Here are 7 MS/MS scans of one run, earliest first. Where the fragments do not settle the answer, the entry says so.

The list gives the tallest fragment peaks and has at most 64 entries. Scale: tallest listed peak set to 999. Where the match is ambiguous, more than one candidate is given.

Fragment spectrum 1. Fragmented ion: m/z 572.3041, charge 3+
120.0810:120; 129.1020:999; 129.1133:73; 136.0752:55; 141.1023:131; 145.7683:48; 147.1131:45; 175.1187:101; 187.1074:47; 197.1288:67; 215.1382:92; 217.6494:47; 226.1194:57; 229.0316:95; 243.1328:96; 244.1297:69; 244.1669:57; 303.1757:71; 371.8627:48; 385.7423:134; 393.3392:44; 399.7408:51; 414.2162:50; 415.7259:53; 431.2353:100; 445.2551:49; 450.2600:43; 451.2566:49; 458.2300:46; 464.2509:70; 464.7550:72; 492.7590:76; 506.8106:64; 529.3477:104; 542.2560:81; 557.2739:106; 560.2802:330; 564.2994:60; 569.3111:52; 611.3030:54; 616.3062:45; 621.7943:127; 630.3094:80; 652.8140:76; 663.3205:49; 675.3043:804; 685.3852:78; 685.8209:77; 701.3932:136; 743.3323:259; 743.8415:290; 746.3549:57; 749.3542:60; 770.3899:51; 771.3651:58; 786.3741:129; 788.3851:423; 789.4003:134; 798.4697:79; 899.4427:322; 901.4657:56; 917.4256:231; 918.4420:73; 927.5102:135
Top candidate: KK(cam)LEELELDEQQR - 30%; or KKLE(cam)ELELDEQQR - 20%; or KKLEE(cam)LELDEQQR - 20%
Same sequence; the site is what is uncertain.
Fragment assignments (best match): 175.1187 (y1), 303.1757 (y2), 431.2353 (y3), 560.2802 (y4), 675.3043 (y5), 788.3851 (y6), 917.4256 (y7), 685.3852 (b5), 798.4697 (b6), 399.7408 (b6²⁺), 927.5102 (b7), 771.3651 (y6-NH3), 569.3111 (b9-H2O²⁺), 129.1133 (R immonium)

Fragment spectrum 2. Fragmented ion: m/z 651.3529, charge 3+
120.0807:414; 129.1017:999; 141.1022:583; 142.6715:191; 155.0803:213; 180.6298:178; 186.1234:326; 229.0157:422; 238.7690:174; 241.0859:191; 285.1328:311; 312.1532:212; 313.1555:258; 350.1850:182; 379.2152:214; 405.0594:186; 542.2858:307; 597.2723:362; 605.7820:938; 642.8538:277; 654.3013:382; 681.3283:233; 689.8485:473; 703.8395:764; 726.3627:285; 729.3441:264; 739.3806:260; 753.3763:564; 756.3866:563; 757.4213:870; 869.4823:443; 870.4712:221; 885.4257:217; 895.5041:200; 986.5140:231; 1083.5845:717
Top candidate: KTSPVE(cam)GLPGTAPDLEKR - 20%; or K(cam)TSPVEGLPGTAPDLEKR - 15%
Same sequence; the site is what is uncertain.
Fragment assignments (best match): 757.4213 (y6), 379.2152 (y6²⁺), 986.5140 (y9), 1083.5845 (y10), 542.2858 (y10²⁺), 350.1850 (b6²⁺), 756.3866 (b7), 869.4823 (b8)

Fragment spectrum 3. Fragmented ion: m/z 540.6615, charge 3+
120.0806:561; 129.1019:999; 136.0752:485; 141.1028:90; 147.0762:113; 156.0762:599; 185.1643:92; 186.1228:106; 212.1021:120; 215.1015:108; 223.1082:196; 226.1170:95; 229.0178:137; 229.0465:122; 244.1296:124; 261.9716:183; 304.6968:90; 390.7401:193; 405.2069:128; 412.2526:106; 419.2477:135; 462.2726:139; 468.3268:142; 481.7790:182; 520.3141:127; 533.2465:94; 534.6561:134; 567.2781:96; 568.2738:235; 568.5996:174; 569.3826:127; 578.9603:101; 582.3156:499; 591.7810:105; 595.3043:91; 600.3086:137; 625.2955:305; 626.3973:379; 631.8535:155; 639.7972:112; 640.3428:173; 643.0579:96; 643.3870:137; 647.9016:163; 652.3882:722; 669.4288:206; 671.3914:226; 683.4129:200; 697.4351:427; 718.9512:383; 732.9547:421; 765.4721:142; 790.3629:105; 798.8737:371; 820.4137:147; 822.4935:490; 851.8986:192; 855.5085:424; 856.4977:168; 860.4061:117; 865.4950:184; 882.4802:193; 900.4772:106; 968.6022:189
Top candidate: RVLVTGATGLLGRAVH - 99%
Modifications: none
Share of listed intensity explained: 39%
Fragment assignments: 156.0762 (y1), 652.3882 (y6), 765.4721 (y7), 822.4935 (y8), 462.2726 (y9²⁺), 468.3268 (b4), 569.3826 (b5), 626.3973 (b6), 697.4351 (b7), 855.5085 (b9), 647.9016 (b13²⁺), 683.4129 (b14²⁺), 732.9547 (b15²⁺), 120.0806 (b2-NH3²⁺), 304.6968 (b6-H2O²⁺), 390.7401 (b8-H2O²⁺), 419.2477 (b9-H2O²⁺), 534.6561 (prec-H2O³⁺)

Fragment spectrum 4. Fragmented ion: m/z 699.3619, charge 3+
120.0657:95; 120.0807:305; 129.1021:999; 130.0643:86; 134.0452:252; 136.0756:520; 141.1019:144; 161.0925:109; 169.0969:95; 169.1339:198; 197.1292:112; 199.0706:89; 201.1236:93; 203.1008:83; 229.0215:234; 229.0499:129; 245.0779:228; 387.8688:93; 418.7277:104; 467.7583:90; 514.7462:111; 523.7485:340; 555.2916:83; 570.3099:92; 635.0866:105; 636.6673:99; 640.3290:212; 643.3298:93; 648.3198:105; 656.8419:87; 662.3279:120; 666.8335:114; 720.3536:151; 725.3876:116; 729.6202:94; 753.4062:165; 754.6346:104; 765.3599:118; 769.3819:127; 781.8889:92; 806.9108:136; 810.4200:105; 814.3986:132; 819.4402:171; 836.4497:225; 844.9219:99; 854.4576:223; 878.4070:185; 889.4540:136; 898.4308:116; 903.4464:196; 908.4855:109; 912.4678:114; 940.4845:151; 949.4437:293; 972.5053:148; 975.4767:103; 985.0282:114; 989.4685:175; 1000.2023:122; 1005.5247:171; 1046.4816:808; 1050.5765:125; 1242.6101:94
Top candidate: KE(cam)DPLLTPVPASENPFRE - 20%; or KED(cam)PLLTPVPASENPFRE - 15%
Same sequence; the site is what is uncertain.
Fragment assignments (best match): 662.3279 (y5), 878.4070 (y7), 949.4437 (y8), 1046.4816 (y9), 523.7485 (y9²⁺), 1242.6101 (y11), 640.3290 (b5), 753.4062 (b6), 854.4576 (b7), 1050.5765 (b9), 514.7462 (y9-H2O²⁺), 720.3536 (y13-NH3²⁺), 975.4767 (y17-H2O²⁺), 836.4497 (b7-H2O), 418.7277 (b7-H2O²⁺), 120.0807 (F immonium)

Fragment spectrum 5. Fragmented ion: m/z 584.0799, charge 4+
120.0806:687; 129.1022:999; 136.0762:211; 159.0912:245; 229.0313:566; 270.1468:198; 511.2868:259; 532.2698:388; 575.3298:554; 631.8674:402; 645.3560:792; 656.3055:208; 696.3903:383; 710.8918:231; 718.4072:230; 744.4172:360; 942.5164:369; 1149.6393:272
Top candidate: KHVPRAVFVDLEPTVIDEIR - 90%
Modifications: none
Share of listed intensity explained: 57%
Fragment assignments: 532.2698 (y4), 645.3560 (y5), 744.4172 (y6), 942.5164 (y8), 1149.6393 (b10), 575.3298 (b10²⁺), 631.8674 (b11²⁺), 696.3903 (b12²⁺), 120.0806 (F immonium)

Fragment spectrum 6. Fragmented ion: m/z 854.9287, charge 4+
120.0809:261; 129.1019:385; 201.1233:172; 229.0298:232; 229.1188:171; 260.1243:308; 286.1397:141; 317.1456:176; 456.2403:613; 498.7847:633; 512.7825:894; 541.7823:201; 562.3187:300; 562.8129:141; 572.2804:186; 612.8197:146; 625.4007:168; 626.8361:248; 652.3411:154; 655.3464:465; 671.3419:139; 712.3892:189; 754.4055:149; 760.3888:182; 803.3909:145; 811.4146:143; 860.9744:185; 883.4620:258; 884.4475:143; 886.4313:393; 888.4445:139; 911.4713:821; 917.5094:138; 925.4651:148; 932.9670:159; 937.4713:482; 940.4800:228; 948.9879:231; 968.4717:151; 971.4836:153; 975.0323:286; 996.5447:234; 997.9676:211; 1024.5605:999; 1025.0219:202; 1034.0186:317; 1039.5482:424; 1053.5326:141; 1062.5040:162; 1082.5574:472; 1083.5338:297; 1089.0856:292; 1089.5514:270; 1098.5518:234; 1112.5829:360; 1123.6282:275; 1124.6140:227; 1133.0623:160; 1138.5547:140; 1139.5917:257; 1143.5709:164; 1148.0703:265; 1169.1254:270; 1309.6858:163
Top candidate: KVIHDNFGIVEGLMTTVHAITAT(ph)QKTVDGPSG - 60%; or KVIHDNFGIVEGLMTTVHAIT(ph)ATQKTVDGPSG - 20%
Same sequence; the site is what is uncertain.
Fragment assignments (best match): 260.1243 (y3), 317.1456 (y4), 760.3888 (y8), 888.4445 (y9), 997.9676 (y19²⁺), 911.4713 (b8), 456.2403 (b8²⁺), 1024.5605 (b9), 512.7825 (b9²⁺), 1123.6282 (b10), 562.3187 (b10²⁺), 626.8361 (b11²⁺), 1309.6858 (b12), 655.3464 (b12²⁺), 886.4313 (b24³⁺), 971.4836 (y10-H3PO4), 1143.5709 (y12-H3PO4), 572.2804 (y12-H3PO4²⁺), 883.4620 (y18-H3PO4²⁺), 948.9879 (y19-H3PO4²⁺), 1034.0186 (y21-H3PO4²⁺), 1098.5518 (y22-H3PO4²⁺), 1148.0703 (y23-H3PO4²⁺), 201.1233 (int. TV), 229.1188 (int. VE), 286.1397 (int. VEG), 120.0809 (F immonium)

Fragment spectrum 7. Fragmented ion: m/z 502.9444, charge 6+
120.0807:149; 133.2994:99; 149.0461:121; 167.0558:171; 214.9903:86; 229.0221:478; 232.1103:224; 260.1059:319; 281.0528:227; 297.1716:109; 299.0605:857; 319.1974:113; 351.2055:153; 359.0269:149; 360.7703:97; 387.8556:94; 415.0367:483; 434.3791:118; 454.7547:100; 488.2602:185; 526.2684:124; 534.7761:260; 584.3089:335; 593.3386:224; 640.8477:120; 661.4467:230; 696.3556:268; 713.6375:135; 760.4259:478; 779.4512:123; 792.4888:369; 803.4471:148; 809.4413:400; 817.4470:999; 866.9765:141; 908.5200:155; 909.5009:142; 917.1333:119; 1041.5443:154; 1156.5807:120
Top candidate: KLHVDPENFRLLGNVLVC(cam)VLAHHFGK - 90%
Modifications: carbamidomethylation on C18
Share of listed intensity explained: 51%
Fragment assignments: 351.2055 (y3), 488.2602 (y4), 696.3556 (y6), 809.4413 (y7), 908.5200 (y8), 454.7547 (y8²⁺), 534.7761 (y9²⁺), 584.3089 (y10²⁺), 640.8477 (y11²⁺), 593.3386 (b5), 297.1716 (b5²⁺), 760.4259 (b13²⁺), 817.4470 (b14²⁺), 866.9765 (b15²⁺), 526.2684 (y9-NH3²⁺), 232.1103 (int. VC(cam)-CO), 260.1059 (int. VC(cam)), 120.0807 (F immonium)

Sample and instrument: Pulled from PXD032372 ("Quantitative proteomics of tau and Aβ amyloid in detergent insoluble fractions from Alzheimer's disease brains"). The sample comes from Homo sapiens. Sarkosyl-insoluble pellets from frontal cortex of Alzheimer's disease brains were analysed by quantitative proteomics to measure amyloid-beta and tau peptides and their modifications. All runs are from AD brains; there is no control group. Recorded for this sample: material: frontal cortex; clinical group: Alzheimer's disease. The peptides come from proteins digested with Lys-N. Instrument: Orbitrap Eclipse (fragmentation by HCD).